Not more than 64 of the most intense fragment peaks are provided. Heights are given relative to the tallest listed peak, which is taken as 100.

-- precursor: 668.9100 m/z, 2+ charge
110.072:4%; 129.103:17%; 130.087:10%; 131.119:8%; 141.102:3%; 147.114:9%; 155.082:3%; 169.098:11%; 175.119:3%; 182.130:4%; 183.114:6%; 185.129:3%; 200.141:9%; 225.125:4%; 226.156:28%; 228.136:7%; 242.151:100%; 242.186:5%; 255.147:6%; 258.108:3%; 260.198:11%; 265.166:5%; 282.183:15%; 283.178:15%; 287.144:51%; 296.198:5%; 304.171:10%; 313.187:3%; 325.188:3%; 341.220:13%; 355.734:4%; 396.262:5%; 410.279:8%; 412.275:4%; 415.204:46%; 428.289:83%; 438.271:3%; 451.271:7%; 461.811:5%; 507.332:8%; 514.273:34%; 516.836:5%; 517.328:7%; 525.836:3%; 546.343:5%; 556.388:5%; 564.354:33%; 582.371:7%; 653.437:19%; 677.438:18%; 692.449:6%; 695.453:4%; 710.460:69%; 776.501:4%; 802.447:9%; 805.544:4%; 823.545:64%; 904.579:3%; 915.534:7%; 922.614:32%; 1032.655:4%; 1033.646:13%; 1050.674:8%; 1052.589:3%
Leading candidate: [Acetyl]-MIQVLGPKPALK (confidence 0.99)
Mods: acetylation on the N-terminus
Calculated monoisotopic mass: 1335.7948 Da
Precursor error: +7.9 ppm
Intensity explained: 80%
Bonds covered: 9 of 11
Source protein: Macrophage-capping protein (CAPG, P40121)
Precursor neutral mass: 1335.805 Da
Order not fixed by the main ion series: M1-I2, P9-A10
Interpreted peaks: y1-H2O+ 129.103, y1-NH3+ 130.087, internal PA-CO 141.102, y1+ 147.114, internal GP 155.082, internal PA 169.098, internal AL 185.129, internal QV-CO 200.141, internal PK 226.156, internal QV 228.136, internal IQ 242.151, y2-H2O+ 242.186, y2+ 260.198, internal PAL 282.183, internal GPK 283.178, b2+ 287.144, internal IQV 341.220, y7++ 355.734, internal LGPK 396.262, y4-H2O+ 410.279, y8++ 412.275, b3+ 415.204, y4+ 428.289, y9++ 461.811, internal PKPAL 507.332, b4+ 514.273, y10-NH3++ 517.328, y10++ 525.836, y5+ 556.388, y6+ 653.437, y7+ 710.460, y8+ 823.545, y9+ 922.614, y10-NH3+ 1033.646, y10+ 1050.674

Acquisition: The biological material was derived from Homo sapiens. Fragmentation mode: HCD.